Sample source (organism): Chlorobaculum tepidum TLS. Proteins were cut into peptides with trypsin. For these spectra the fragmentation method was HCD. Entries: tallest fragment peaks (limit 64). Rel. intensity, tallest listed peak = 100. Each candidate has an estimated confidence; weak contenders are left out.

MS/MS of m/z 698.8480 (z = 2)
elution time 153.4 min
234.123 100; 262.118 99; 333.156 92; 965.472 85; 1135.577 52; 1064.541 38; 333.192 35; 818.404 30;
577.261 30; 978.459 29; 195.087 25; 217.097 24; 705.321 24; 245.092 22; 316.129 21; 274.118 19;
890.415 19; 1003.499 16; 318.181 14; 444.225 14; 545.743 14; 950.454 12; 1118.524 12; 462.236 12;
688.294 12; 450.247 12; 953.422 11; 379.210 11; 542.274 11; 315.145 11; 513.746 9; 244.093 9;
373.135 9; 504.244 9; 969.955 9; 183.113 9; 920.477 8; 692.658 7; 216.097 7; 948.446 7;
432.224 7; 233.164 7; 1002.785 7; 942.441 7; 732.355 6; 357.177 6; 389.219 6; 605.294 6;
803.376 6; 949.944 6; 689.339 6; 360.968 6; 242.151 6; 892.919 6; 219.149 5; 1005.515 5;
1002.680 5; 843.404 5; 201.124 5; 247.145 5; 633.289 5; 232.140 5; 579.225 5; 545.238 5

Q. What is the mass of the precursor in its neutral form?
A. 1395.681 Da, the result of (m/z minus 1.00728) times 2.

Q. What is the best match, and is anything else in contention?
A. NFAVFLQDEWK, almost certain, 99%

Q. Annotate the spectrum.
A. int QD-CO = 216.097, int VF-CO = 219.149, a(2) = 234.123, int LQ = 242.151, int QD = 244.093, b(2)-NH3 = 245.092, int VF = 247.145, b(2) = 262.118, b(3)-H2O = 315.145, b(3)-NH3 = 316.129, int FAV = 318.181, b(3) = 333.156, y(2) = 333.192, int LQD = 357.177, int QDE = 373.135, int FLQ = 389.219, b(4) = 432.224, y(3)-H2O = 444.225, y(3) = 462.236, int FLQD = 504.244, y(4) = 577.261, y(5)-NH3 = 688.294, y(5) = 705.321, y(6) = 818.404, y(7)-NH3 = 948.446, y(7) = 965.472, y(8) = 1064.541, y(9) = 1135.577

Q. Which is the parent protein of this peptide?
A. Ferric siderophore receptor, putative, TonB receptor family (CT1953, Q8KB41), residues 540 to 550.